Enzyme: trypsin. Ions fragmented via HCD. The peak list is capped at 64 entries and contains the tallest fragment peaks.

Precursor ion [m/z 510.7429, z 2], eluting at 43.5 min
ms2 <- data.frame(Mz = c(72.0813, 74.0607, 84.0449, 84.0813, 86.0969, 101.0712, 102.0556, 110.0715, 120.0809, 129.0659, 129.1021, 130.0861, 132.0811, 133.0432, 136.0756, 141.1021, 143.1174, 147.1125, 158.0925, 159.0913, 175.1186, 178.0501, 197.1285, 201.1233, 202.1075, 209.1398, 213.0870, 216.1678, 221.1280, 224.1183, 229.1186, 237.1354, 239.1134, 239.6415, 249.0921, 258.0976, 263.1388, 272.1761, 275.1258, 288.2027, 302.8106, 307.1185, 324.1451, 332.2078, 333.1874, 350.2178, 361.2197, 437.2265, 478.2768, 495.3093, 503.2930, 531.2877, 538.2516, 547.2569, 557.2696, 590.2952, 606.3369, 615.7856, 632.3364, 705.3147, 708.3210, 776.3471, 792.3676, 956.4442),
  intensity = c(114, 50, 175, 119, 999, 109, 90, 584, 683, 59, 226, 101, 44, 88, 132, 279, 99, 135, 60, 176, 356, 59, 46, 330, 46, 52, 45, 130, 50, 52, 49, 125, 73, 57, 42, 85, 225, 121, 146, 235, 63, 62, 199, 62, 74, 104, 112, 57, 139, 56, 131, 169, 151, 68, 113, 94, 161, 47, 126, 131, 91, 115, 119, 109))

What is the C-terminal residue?
Residue: arginine (R).

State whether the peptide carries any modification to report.
Yes. To be listed: carbamidomethylation on C3.

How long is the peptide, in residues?
A total of 9 residues.

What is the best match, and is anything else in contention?
DLC(+57.02)EGIGTR
Match probability: 99%

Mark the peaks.
86.10 = Imm-L/I, 175.12 = y_1, 201.12 = a_2, 84.04 = Imm-E-H2O, 503.29 = y_5, 632.34 = y_6, 792.37 = y_7, 102.06 = Imm-E, 133.04 = Imm-C(cam), 333.19 = y_3, 158.09 = y_1-NH3, 74.06 = Imm-T, 229.12 = b_2